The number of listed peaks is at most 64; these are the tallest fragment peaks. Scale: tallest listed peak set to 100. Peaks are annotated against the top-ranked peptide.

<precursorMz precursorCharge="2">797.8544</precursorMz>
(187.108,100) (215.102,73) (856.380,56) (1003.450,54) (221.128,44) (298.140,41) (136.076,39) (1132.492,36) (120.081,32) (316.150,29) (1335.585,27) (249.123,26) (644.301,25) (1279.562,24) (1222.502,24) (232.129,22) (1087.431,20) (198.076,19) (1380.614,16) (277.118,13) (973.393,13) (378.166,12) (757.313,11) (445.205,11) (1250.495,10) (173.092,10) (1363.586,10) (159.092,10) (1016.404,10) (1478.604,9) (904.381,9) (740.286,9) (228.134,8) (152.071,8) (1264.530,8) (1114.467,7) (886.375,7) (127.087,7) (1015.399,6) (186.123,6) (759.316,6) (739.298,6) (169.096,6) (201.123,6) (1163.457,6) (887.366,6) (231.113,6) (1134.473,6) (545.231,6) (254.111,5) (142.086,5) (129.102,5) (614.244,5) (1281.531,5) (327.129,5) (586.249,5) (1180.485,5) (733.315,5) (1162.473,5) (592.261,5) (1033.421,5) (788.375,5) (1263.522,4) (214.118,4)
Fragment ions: 232.129 y2 +NV, 856.380 y7, 1003.450 y8 +F, 1132.492 y9 +E, 1279.562 y10 +F, 1380.614 y11 +T, 215.102 b2 +DV, 316.150 b3 +T, 592.261 b5 +FE, 973.393 b8 +FPD(+21.98), 1087.431 b9 +N, 1250.495 b10 +Y, 1363.586 b11 +L, 214.118 y2-18, 298.140 b3-18, 445.205 b4-18, 187.108 a2, 1222.502 a10, 1335.585 a11, 201.123 internal VT, 221.128 internal TF-28, 228.134 internal LN, 231.113 internal TF-18, 249.123 internal TF, 277.118 internal FE, 378.166 internal TFE, 739.298 internal PD(+21.98)NYLN, 120.081 imm(F), 136.076 imm(Y)
Proposed peptide: DVTFEFPDNYLNV, carrying a sodium ion in place of a proton (+21.982 Da) at an undetermined site - probable
Organism: Drosophila melanogaster
Neutral mass: 1593.694 Da

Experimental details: This one is from Drosophila melanogaster. The sample was digested using trypsin. Fragmentation: HCD; instrument: Q Exactive.